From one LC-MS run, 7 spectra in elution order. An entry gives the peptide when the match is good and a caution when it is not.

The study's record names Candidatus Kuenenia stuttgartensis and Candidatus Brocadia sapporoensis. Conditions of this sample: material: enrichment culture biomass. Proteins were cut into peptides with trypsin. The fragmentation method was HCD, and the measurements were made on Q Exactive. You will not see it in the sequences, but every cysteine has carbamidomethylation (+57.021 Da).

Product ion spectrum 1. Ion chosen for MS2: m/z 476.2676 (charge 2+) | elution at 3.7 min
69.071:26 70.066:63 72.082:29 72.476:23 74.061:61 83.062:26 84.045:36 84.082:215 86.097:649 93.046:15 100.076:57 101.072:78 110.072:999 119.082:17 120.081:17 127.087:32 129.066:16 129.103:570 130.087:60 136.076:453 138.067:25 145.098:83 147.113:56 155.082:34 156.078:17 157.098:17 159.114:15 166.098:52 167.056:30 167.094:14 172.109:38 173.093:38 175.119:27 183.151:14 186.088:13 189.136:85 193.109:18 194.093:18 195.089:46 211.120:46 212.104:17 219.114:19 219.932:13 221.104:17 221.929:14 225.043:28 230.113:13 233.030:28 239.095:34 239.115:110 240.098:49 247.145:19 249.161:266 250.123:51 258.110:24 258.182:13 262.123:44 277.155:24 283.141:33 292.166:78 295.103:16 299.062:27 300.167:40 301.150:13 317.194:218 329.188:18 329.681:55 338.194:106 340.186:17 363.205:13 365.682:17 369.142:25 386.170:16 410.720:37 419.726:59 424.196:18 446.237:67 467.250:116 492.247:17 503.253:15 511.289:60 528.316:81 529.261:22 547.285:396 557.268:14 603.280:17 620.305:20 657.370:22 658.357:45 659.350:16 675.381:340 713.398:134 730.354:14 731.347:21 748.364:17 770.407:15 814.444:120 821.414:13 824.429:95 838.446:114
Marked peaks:
| m/z | ion |
|---|---|
| 189.136 | y1 +R(+14.02) |
| 317.194 | y2 +Q |
| 446.237 | y3 +E |
| 547.285 | y4 +T |
| 675.381 | y5 +K |
| 338.194 | y5++ |
| 838.446 | y6 +Y |
| 419.726 | y6++ |
| 277.155 | b2 +IY |
| 172.109 | y1-NH3 |
| 300.167 | y2-NH3 |
| 657.370 | y5-H2O |
| 658.357 | y5-NH3 |
| 329.188 | y5-H2O++ |
| 329.681 | y5-NH3++ |
| 821.414 | y6-NH3 |
| 410.720 | y6-H2O++ |
| 249.161 | a2 |
| 230.113 | internal EQ-CO |
| 240.098 | internal EQ-H2O |
| 258.110 | internal EQ |
| 292.166 | internal YK |
| 74.061 | imm. T |
| 84.045 | imm. E-H2O |
| 84.082 | imm. K-NH3 |
| 86.097 | imm. L/I |
| 101.072 | imm. Q |
| 136.076 | imm. Y |
Call: IYKTEQR(+14.02)
Conf.: 90%
Competing matches: none close

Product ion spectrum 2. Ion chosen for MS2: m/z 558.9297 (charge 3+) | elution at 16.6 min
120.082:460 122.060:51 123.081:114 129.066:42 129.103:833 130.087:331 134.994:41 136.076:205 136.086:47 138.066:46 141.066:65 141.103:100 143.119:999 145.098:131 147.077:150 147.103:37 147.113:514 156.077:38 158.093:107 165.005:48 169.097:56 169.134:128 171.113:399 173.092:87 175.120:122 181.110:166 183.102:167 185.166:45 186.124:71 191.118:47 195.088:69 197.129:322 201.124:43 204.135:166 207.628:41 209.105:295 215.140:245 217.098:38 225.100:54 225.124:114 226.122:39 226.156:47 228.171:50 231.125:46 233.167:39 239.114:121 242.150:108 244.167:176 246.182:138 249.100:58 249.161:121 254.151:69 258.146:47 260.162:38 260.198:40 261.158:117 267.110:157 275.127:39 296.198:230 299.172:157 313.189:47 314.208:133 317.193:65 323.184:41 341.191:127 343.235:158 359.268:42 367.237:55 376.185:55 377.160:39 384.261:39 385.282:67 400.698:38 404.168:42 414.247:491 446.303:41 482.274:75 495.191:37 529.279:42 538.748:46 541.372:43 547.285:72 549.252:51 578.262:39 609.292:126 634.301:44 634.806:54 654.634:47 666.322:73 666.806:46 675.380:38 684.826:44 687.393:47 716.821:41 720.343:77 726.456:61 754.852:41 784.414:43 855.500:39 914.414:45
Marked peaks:
| m/z | ion |
|---|---|
| 147.113 | y1 +K |
| 204.135 | y2 +G |
| 341.191 | y3 +H |
| 716.821 | y14++ |
| 171.113 | b2 +AV |
| 242.150 | b3 +A |
| 129.103 | y1-H2O |
| 130.087 | y1-NH3 |
| 186.124 | y2-H2O |
| 323.184 | y3-H2O |
| 784.414 | y8-CH4SO |
| 143.119 | a2 |
| 120.082 | imm. F |
Call: AVATSGSDHGM(+15.99)GFVHGK at M+1
Conf.: 45%
Competing matches: something else (55%)

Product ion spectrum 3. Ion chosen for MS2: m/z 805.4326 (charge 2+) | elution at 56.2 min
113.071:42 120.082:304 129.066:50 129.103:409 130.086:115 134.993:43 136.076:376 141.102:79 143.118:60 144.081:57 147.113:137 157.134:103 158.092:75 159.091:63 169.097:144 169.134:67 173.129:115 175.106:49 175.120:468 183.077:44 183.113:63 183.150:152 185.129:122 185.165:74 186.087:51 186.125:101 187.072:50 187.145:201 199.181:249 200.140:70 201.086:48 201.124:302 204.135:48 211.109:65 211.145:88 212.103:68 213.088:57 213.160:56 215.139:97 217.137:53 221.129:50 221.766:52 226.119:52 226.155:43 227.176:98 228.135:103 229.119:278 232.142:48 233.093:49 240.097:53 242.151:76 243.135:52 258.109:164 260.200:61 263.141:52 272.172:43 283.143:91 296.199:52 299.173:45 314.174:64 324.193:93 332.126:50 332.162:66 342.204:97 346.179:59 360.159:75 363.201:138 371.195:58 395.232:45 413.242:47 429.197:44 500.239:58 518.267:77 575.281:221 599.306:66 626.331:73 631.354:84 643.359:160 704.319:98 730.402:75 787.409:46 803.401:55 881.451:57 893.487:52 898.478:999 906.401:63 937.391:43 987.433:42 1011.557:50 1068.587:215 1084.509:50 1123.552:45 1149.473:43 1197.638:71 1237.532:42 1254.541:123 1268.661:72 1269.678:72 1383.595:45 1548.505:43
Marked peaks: no assignments
Call: unidentified

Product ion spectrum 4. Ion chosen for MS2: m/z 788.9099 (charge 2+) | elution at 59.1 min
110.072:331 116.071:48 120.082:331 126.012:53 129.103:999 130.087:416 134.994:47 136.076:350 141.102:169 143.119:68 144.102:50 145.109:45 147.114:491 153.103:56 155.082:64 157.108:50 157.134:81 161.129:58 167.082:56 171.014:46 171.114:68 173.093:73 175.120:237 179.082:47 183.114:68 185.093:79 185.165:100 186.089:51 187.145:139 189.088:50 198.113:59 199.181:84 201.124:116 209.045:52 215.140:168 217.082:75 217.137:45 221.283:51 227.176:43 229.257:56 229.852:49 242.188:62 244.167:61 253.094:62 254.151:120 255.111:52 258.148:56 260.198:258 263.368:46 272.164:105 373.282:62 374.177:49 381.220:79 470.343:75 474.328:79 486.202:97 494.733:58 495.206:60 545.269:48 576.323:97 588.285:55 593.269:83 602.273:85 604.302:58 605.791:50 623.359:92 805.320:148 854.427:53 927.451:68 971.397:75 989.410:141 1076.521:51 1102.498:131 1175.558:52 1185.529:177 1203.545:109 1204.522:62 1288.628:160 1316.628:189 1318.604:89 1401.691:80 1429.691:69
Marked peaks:
| m/z | ion |
|---|---|
| 147.114 | y1 +K |
| 260.198 | y2 +I |
| 373.282 | y3 +L |
| 474.328 | y4 +T |
| 217.082 | b2 +TD |
| 805.320 | b7 |
| 989.410 | b9 +PS |
| 495.206 | b9++ |
| 1102.498 | b10 +I |
| 1203.545 | b11 +T |
| 602.273 | b11++ |
| 1316.628 | b12 +L |
| 1429.691 | b13 +I |
| 129.103 | y1-H2O |
| 130.087 | y1-NH3 |
| 242.188 | y2-H2O |
| 971.397 | b9-H2O |
| 486.202 | b9-H2O++ |
| 1185.529 | b11-H2O |
| 593.269 | b11-H2O++ |
| 189.088 | a2 |
| 1288.628 | a12 |
Call: TDDMRDAPSITLIK at M+1
Conf.: 99%
Competing matches: none close

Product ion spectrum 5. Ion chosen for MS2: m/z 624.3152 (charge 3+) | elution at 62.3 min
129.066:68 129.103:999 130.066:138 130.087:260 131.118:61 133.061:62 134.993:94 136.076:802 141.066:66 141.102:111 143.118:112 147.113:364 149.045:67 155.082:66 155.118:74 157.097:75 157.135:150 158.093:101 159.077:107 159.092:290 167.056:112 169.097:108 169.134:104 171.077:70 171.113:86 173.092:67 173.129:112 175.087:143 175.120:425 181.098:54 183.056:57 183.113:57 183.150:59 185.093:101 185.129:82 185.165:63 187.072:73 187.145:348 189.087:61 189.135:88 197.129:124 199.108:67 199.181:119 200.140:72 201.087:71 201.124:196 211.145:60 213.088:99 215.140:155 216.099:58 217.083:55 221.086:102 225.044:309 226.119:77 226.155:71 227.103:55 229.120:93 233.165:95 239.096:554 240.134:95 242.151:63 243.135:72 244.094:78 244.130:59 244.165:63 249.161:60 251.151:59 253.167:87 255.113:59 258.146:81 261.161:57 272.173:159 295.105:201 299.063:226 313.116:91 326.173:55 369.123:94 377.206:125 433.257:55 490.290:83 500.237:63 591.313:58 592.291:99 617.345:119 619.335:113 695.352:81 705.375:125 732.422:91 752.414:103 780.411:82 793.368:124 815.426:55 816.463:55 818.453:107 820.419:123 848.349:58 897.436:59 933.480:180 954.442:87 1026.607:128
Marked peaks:
| m/z | ion |
|---|---|
| 147.113 | y1 +K |
| 377.206 | y3 +TE |
| 490.290 | y4 +I |
| 619.335 | y5 +E |
| 732.422 | y6 +I |
| 433.257 | b3 +IRY |
| 617.345 | b5 +PS |
| 780.411 | b6 +Y |
| 129.103 | y1-H2O |
| 130.087 | y1-NH3 |
| 258.146 | y2-H2O |
| 253.167 | b2-NH3 |
| 752.414 | a6 |
| 136.076 | imm. Y |
Call: IRYPSYNDEIEITEK at M+1
Conf.: 95%
Competing matches: none close

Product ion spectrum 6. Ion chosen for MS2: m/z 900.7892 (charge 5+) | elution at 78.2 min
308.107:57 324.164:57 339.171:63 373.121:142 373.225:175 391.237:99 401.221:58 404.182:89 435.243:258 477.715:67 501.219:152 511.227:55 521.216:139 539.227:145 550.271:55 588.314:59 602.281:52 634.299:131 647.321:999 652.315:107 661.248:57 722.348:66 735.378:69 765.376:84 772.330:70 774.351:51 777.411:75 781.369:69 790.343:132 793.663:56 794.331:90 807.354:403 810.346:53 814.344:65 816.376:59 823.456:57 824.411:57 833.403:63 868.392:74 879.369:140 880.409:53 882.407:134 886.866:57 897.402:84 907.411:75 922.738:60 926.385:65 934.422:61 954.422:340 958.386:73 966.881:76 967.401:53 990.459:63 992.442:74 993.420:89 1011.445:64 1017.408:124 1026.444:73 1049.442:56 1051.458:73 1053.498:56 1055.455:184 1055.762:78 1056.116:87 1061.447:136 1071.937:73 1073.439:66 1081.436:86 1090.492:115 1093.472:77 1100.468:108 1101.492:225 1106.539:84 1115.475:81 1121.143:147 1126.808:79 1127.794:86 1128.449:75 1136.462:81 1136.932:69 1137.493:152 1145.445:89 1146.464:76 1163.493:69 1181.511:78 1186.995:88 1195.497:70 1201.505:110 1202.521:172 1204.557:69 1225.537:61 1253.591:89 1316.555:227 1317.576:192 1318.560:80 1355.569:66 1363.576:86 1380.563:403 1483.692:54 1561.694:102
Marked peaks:
| m/z | ion |
|---|---|
| 435.243 | y3 +CKK |
| 550.271 | y4 +D |
| 647.321 | y5 +P |
| 324.164 | y5++ |
| 807.354 | y6 +C |
| 404.182 | y6++ |
| 954.422 | y7 +F |
| 477.715 | y7++ |
| 1101.492 | y8 +F |
| 1202.521 | y9 +T |
| 1055.455 | y17++ |
| 1363.576 | y22++ |
| 1051.458 | y25+++ +CHE |
| 1100.468 | y26+++ +F |
| 539.227 | b6 |
| 652.315 | b7 +I |
| 886.866 | b16++ |
| 966.881 | b17++ +C |
| 1145.445 | b20++ +VEE |
| 1225.537 | y20-NH3++ |
| 521.216 | b6-H2O |
| 634.299 | b7-H2O |
| 794.331 | b8-H2O |
| 1181.511 | b12-H2O |
| 958.386 | b17-NH3++ |
| 1071.937 | b19-H2O++ |
| 1136.462 | b20-H2O++ |
| 1136.932 | b20-NH3++ |
| 511.227 | a6 |
| 373.121 | internal CPD |
| 501.219 | internal PDCK |
Call: EAGSGHICGTTQFCHECVEEVGPN(+0.98)HICDLTFFCPDCKK at M+2
Conf.: 55%
Competing matches: EAGSGHICGTTQFCHECVEEVGPNHICDLTFFCPDCKK at M+3 (30%)
The extra dalton could be deamidation or an isotope peak.

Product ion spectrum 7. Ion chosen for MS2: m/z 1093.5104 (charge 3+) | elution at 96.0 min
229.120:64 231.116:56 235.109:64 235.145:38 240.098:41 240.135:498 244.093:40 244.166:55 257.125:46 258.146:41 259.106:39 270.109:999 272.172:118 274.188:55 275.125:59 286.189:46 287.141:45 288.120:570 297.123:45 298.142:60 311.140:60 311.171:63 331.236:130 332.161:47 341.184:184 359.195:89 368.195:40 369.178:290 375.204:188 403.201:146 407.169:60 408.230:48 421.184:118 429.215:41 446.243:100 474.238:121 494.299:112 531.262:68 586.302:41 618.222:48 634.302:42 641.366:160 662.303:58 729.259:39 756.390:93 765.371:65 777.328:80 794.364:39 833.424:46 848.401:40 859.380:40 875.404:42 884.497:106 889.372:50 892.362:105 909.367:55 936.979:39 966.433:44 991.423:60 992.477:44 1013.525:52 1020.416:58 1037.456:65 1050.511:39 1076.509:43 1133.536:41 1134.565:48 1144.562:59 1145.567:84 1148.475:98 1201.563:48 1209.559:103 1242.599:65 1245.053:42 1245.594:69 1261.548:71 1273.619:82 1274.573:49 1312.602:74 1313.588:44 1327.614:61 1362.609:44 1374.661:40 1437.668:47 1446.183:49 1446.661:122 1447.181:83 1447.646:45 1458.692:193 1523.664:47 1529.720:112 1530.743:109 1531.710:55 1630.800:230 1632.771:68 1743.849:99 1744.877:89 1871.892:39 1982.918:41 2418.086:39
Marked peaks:
| m/z | ion |
|---|---|
| 331.236 | y3 +LAK |
| 494.299 | y4 +Y |
| 641.366 | y5 +F |
| 756.390 | y6 +D |
| 884.497 | y7 +K |
| 1013.525 | y8 +E |
| 1144.562 | y9 +M |
| 1273.619 | y10 +E |
| 1458.692 | y12 +GQ |
| 1529.720 | y13 +A |
| 765.371 | y13++ |
| 1630.800 | y14 +T |
| 1743.849 | y15 +I |
| 1871.892 | y16 +Q |
| 2418.086 | y21 |
| 1209.559 | y21++ |
| 1245.053 | y22++ +A |
| 1446.183 | y26++ |
| 288.120 | b3 +AES |
| 1261.548 | b24++ |
| 1982.918 | y17-NH3 |
| 1437.668 | y26-NH3++ |
| 270.109 | b3-H2O |
| 369.178 | b4-H2O |
| 235.109 | internal AY |
| 240.135 | internal PAA |
| 244.093 | internal DQ |
| 257.125 | internal QQ |
| 258.146 | internal EK |
| 311.140 | internal FY |
| 474.238 | internal PAAYA |
| 1145.567 | y9 isotope |
Call: AESVPAAYAGMDDQQITAGQEMEKDFYLAK at M+1
Conf.: 95%
Competing matches: none close